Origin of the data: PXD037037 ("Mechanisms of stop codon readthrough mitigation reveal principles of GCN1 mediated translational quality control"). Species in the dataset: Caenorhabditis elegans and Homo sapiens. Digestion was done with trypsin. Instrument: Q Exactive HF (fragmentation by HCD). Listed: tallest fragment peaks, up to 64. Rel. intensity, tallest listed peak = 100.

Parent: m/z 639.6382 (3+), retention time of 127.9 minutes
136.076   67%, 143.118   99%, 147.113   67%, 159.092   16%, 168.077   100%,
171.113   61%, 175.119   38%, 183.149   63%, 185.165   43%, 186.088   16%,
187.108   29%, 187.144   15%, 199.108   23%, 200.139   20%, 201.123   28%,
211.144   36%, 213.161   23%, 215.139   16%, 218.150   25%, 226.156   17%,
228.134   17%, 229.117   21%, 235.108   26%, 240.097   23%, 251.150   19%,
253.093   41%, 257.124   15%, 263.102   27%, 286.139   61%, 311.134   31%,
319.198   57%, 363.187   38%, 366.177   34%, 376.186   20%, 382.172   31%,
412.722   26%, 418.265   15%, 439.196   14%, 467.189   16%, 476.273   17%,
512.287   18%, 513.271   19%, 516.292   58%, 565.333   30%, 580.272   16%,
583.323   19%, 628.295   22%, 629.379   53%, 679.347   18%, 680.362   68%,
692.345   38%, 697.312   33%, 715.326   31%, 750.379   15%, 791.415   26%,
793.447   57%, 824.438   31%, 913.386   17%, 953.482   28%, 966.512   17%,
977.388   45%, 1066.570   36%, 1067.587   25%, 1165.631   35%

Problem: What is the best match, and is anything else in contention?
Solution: KPTADDSM(ox)DFLDFVTAK
Chance of being right: 0.99
Next best: none close

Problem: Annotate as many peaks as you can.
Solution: 680.362 (y6), 147.113 (y1), 319.198 (y3), 793.447 (y7), 977.388 (b9), 697.312 (b7-H2O), 715.326 (b7), 565.333 (y5), 201.123 (y2-NH3), 218.150 (y2), 628.295 (b6), 200.139 (y2-H2O), 376.186 (int(DFL)), 513.271 (b5), 913.386 (b9-CH4SO), 226.156 (b2), 418.265 (y4)

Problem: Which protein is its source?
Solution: Nucleolar protein 16 (CELE_F49E2.5, A0A4V0IKJ7, Caenorhabditis elegans), residues 448 to 464.

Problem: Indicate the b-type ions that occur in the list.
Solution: b2, b5, b6, b7 and b9.

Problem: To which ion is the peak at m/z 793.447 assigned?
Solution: The ion at m/z 793.447 is y7, corresponding to the last 7 residues (LDFVTAK), charge 1+.